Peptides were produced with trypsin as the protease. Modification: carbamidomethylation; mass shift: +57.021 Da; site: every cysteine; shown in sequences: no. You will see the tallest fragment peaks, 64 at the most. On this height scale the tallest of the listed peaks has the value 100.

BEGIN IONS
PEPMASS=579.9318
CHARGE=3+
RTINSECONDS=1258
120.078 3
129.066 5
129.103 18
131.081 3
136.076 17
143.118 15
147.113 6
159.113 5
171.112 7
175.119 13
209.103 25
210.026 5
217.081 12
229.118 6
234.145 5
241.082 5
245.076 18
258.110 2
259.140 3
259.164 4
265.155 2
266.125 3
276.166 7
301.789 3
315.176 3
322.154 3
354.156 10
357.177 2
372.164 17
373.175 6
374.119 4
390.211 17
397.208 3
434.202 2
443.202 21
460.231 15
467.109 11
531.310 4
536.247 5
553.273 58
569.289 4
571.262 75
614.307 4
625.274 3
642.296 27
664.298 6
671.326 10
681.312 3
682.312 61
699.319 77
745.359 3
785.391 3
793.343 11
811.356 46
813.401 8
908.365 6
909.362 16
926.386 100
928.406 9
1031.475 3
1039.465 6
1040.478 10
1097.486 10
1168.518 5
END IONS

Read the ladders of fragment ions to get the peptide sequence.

The 3+ precursor ion, m/z 579.9318, has neutral mass 1736.774 Da.

Starting from water plus a proton (19.018), the y series reads from the C-terminus:
y1 175.119: +156.101 = R
y2 276.166: +101.047 = T
y3 390.211: +114.045 = N
y4 553.273: +163.062 = Y
y5 682.312: +129.039 = E
y6 811.356: +129.044 = E
y7 926.386: +115.030 = D
y8 1039.465: +113.079 = L/I
What is left from the last y ion to MH+: 698.32 = an unresolved gap

b ladder as read from the N-terminus, with a proton (1.007) as the base:
b2 209.103: +208.096 = a gap (could be A + H, in either order)
b3 372.164: +163.061 = Y
b4 443.202: +71.038 = A
b5 571.262: +128.060 = Q
b6 642.296: +71.034 = A
b7 699.319: +57.023 = G

So far the sequence reads [208.096]YAQAGLDEEYNTR, with masses in place of the unread parts. Leu and Ile weigh the same, so both are written L.

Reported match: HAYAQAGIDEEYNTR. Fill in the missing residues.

HA accounts for the 208.096 gap (calc. 208.096).
Peptide mass: 1736.775 Da (calculated).

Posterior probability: 99%
What each peak is:
175.119 → y_1
276.166 → y_2
390.211 → y_3
553.273 → y_4
682.312 → y_5
811.356 → y_6
926.386 → y_7
1039.465 → y_8
209.103 → b_2
372.164 → b_3
443.202 → b_4
571.262 → b_5
642.296 → b_6
699.319 → b_7
259.140 → y_2-NH3
536.247 → y_4-NH3
664.298 → y_5-H2O
793.343 → y_6-H2O
908.365 → y_7-H2O
909.362 → y_7-NH3
354.156 → b_3-H2O
625.274 → b_6-NH3
681.312 → b_7-H2O
614.307 → a_6
671.326 → a_7
129.066 → internal-AG
143.118 → internal-GI-CO
171.112 → internal-GI
217.081 → internal-DE-CO
229.118 → internal-ID
245.076 → internal-DE
357.177 → internal-AGID
374.119 → internal-DEE
434.202 → internal-AYAQ
136.076 → Imm-Y